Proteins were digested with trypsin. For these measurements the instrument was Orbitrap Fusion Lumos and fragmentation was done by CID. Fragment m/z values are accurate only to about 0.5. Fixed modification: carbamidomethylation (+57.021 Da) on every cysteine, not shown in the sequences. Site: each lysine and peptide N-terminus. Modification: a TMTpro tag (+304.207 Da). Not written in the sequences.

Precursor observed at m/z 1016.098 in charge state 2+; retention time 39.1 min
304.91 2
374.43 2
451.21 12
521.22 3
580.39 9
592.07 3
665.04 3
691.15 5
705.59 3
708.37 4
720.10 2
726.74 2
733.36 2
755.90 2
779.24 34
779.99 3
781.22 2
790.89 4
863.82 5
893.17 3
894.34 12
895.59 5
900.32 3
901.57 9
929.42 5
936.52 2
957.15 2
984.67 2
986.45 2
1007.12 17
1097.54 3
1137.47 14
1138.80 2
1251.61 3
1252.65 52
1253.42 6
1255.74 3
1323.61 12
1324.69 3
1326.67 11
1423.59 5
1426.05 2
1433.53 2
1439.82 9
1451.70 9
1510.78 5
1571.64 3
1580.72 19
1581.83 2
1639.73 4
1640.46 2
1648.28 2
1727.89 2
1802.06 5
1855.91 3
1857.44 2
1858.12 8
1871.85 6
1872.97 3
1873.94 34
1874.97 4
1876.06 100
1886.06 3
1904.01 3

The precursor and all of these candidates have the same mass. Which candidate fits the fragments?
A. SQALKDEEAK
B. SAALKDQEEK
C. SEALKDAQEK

Final answer: C, SEALKDAQEK. In terms of matched b and y ions, the counts are 9 for A, 7 for B and 21 for C.

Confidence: confident
Fragment annotation: 451.21 (y1); 580.39 (y2); 708.37 (y3); 779.24 (y4); 894.34 (y5); 1326.67 (y6); 1439.82 (y7); 1510.78 (y8); 1639.73 (y9); 521.22 (b2); 592.07 (b3); 1137.47 (b5); 1252.65 (b6); 1323.61 (b7); 1451.70 (b8); 1580.72 (b9); 790.89 (b9^2); 1007.12 (precursor-18^2); 1324.69 (b7 13C); 1581.83 (b9 13C)